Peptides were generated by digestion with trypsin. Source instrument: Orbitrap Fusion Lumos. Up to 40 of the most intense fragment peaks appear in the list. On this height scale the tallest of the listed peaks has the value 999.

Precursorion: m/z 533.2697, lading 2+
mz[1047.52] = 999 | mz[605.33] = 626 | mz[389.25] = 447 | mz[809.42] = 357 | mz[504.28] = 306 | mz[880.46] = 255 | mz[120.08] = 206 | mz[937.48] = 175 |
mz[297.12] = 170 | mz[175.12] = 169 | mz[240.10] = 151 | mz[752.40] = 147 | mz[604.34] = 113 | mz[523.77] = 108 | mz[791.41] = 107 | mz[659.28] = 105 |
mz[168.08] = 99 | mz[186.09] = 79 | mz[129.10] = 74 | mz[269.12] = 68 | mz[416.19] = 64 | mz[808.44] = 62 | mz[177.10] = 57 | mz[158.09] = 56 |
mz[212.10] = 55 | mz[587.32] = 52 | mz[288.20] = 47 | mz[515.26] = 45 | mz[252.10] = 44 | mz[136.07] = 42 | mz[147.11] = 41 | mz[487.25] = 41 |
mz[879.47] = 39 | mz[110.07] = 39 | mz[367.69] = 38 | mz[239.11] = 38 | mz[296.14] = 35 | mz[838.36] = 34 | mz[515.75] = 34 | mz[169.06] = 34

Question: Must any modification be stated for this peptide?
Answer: Modified: yes (deamidation on N7).

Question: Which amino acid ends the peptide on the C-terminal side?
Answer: Arginine (R).

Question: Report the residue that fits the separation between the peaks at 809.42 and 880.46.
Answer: Between the peaks lies a gap of 71.04, matching alanine (A), for which the residue mass is 71.04.

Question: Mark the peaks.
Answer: 605.33: y5; 389.25: y3; 809.42: y7; 504.28: y4; 880.46: y8; 120.08: immonium F; 937.48: y9; 297.12: b4-NH3; 175.12: y1; 240.10: b3-NH3; 752.40: y6; 791.41: y7-H2O; 659.28: b7-H2O; 168.08: b2-H2O; 186.09: b2; 158.09: a2; 587.32: y5-H2O; 288.20: y2; 487.25: y4-NH3; 367.69: y6-H2O++; 239.11: b3-H2O; 296.14: b4-H2O; 169.06: b2-NH3

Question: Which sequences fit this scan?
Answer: QGAGFTN(deam)TIR
Match confidence: 99%
Could also be: none

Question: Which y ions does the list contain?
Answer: y1, y2, y3, y4, y5, y6, y7, y8 and y9.

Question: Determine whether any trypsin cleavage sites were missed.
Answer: None.

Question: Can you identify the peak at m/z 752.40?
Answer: The signal at m/z 752.40 is annotated y6: the last 6 residues (FTNTIR), charge 1+.

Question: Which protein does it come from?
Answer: Pyruvate kinase (g.37661, A0A1B6GVH8, Cuerna arida), residues 268 to 277 (other genes whose proteins hold it: 2).